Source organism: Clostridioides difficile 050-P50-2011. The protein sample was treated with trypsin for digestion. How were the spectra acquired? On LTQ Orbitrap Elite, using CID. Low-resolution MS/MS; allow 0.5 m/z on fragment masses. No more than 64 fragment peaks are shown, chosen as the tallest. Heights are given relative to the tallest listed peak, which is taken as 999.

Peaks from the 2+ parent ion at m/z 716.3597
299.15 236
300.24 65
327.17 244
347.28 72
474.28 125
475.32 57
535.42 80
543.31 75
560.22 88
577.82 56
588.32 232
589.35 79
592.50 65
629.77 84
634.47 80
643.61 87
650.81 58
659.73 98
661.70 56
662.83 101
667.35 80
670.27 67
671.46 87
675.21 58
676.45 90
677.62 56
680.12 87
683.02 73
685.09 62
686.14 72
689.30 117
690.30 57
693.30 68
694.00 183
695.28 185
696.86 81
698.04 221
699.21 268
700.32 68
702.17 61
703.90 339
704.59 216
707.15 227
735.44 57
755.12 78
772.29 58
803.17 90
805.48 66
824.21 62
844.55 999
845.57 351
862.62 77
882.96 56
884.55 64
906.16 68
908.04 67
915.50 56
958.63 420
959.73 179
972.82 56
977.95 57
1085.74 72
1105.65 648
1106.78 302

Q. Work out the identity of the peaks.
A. 347.28 = y3; 844.55 = y8; 958.63 = y9; 1105.65 = y10; 327.17 = b2; 474.28 = b3; 588.32 = b4; 667.35 = b5-H2O; 299.15 = a2; 560.22 = a4; 589.35 = b4 13C; 845.57 = y8 13C; 959.73 = y9 13C; 1106.78 = y10 13C

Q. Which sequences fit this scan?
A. YYFNPDTAIISK
P(correct): 99%
Other contenders: -

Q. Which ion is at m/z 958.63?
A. m/z 958.63 corresponds to y9, i.e. the last 9 residues (NPDTAIISK), charge 1+.